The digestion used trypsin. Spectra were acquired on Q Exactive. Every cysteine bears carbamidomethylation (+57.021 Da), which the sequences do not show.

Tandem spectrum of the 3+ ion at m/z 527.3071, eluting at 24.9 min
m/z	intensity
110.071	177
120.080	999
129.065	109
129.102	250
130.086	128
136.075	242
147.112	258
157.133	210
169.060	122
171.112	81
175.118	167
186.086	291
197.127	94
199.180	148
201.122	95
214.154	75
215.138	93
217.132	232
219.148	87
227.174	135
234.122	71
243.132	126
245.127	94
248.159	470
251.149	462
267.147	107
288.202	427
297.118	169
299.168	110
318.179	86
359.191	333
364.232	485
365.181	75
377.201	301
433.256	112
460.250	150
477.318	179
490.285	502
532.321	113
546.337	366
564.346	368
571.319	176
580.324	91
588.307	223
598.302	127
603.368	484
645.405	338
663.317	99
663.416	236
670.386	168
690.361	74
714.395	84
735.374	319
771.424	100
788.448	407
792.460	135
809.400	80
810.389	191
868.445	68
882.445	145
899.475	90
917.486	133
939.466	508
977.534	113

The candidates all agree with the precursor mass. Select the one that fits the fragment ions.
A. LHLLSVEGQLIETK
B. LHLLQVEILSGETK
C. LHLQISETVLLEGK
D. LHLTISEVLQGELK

The answer is A, LHLLSVEGQLIETK. How many b and y ions does each candidate match? 14 for A, 6 for B, 3 for C and 3 for D.

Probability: 99%
Marked peaks: {"490.285": "y4", "364.232": "b3", "603.368": "y5", "248.159": "y2", "251.149": "b2", "788.448": "y7", "564.346": "b5", "546.337": "b5-H2O", "645.405": "b6-H2O", "359.191": "y3-H2O", "377.201": "y3", "186.086": "int(GQ)", "147.112": "y1", "129.102": "y1-H2O", "663.416": "b6", "477.318": "b4", "110.071": "imm H", "199.180": "int(LL-CO)", "227.174": "int(LL)", "792.460": "b7", "917.486": "y8", "130.086": "y1-NH3", "243.132": "int(IE)", "977.534": "b9", "299.168": "int(GQL)", "771.424": "y7-NH3", "201.122": "int(LS)", "215.138": "int(IE-CO)", "899.475": "y8-H2O", "714.395": "y6-NH3"}
Probably mixed in: IGFFQGDIR/2 at m/z 526.78, with b2 171.112, y1 175.118, y2 288.202, b3 318.179, y4 460.250, y5 588.307, y6 735.374, y7 882.445, y8 939.466